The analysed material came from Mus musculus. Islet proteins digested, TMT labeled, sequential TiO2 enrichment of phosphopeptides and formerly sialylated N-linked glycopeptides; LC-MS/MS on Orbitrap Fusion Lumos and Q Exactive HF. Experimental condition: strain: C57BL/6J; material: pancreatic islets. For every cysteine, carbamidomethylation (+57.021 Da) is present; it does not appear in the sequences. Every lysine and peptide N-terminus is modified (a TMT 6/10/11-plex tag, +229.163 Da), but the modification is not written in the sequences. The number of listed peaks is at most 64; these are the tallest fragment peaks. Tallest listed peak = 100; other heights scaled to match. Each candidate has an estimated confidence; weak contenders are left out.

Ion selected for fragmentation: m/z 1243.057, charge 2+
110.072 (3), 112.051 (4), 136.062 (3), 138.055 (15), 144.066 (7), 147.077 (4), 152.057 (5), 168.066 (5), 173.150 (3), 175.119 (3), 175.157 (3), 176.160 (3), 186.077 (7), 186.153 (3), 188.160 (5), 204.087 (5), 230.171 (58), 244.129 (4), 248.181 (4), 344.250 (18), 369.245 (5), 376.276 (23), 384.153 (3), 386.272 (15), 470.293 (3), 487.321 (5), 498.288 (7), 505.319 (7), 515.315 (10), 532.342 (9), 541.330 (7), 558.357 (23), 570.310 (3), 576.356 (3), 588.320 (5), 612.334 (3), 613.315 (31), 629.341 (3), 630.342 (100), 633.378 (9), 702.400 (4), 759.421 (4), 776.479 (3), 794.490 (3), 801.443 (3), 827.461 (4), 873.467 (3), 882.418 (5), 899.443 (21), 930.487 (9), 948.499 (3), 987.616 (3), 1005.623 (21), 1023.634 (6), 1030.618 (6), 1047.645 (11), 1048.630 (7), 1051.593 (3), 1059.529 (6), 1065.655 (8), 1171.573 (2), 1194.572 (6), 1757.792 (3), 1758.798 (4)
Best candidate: REDPGDNWEEGGGGS[+79.9663]GAEK (0.99)
Modified residues: phosphorylation on S15 | Share of listed intensity explained: 57% | Source protein: Protein CDV3 (Cdv3, Q4VAA2) | Position in protein: 141-159 | Taxon: Mus musculus | Neutral mass: 2484.099 Da | Order not shown by the fragments: P4-D6, N7-S15
Fragment matches: y1 at 376.276 | y2 at 505.319 | y3 at 576.356 | y4 at 633.378 | b1 at 386.272 | b2 at 515.315 | b3 at 630.342 | b6 at 899.443 | y5-H3PO4 at 702.400 | y6-H3PO4 at 759.421 | y8-H3PO4 at 873.467 | y9-H3PO4 at 930.487 | y10-H3PO4 at 1059.529 | y16-H3PO4 at 1757.792 | b2-NH3 at 498.288 | b3-H2O at 612.334 | b3-NH3 at 613.315 | b6-NH3 at 882.418 | a2 at 487.321 | int PGDN at 384.153 | intact tag at 230.171 | y16-H3PO4 M+1 at 1758.798